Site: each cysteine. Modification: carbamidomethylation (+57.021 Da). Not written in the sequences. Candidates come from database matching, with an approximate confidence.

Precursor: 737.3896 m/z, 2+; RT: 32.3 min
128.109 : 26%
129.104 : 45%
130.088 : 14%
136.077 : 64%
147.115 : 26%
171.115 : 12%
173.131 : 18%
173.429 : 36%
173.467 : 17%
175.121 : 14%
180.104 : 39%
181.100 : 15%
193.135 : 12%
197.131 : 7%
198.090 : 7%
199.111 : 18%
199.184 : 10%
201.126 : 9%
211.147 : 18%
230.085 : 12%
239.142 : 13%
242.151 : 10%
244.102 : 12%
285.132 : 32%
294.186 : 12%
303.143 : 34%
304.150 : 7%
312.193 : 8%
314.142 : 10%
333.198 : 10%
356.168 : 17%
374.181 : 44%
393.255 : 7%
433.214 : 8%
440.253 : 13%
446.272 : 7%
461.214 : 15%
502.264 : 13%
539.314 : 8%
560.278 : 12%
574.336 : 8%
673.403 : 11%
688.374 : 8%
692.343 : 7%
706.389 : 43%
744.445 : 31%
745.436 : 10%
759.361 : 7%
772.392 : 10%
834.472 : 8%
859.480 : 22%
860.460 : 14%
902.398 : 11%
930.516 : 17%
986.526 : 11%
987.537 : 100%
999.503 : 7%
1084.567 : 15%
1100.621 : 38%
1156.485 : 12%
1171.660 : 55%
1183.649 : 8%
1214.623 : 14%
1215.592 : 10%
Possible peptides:
  IMELGADAVQLGTR [99%]
Modified residues: none; Precursor error: -0.7 ppm; Explained intensity: 28%; Backbone bonds with an ion: 10 of 13; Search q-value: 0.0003; Order taken from the database: I1-E3, G12-T13
Annotation: y1 = 175.121; int(LGA) = 242.151; y3 = 333.198; b3-H2O = 356.168; b3 = 374.181; y4 = 446.272; y5 = 574.336; y6 = 673.403; y7 = 744.445; y8 = 859.480; y9 = 930.516; y10 = 987.537; y11 = 1100.621

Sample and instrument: The specimen is from Fusobacterium nucleatum subsp. nucleatum ATCC 23726. Sample details: strain: ATCC 23726. Enzyme: trypsin. The instrument in this experiment was Orbitrap Fusion; ions were fragmented by HCD.